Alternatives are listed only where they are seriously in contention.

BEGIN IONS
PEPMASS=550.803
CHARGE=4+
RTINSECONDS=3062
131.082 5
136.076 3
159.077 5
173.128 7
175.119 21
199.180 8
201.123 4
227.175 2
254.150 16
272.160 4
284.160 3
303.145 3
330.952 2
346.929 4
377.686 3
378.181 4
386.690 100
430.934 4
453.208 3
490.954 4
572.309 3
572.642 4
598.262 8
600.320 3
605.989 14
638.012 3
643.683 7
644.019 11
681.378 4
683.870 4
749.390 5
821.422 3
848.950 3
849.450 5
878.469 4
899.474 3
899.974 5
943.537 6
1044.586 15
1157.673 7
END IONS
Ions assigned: y(1)+ at 175.119; y(3)+ at 453.208; y(5)++ at 386.690; y(13)+++ at 572.309; y(14)+++ at 605.989; y(15)+++ at 643.683; y(16)+++ at 681.378; b(2)+ at 159.077; b(3)+ at 272.160; y(5)-H2O++ at 377.686; y(5)-NH3++ at 378.181; y(10)-NH3++ at 683.870; y(11)-NH3++ at 749.390; y(13)-H2O++ at 848.950; y(13)-NH3++ at 849.450; y(14)-H2O++ at 899.474; y(14)-NH3++ at 899.974; b(3)-H2O+ at 254.150; a(2)+ at 131.082; SL-CO internal at 173.128; LL-CO internal at 199.180; SL internal at 201.123; LL internal at 227.175; DYRY internal at 598.262; imm(Y) at 136.076; y(13)+++ iso1 at 572.642; y(15)+++ iso1 at 644.019
Suggested sequence: ASLLTSLMLVKRDYRYDR
ID confidence: 0.90
PTMs: none
Calculated monoisotopic mass: 2199.1834 Da
Share of listed intensity explained: 81%
Backbone bonds with an ion: 7 of 17
Protein's organism: Homo sapiens

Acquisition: The material is from Homo sapiens. For digestion, trypsin was used. Fragmentation = HCD.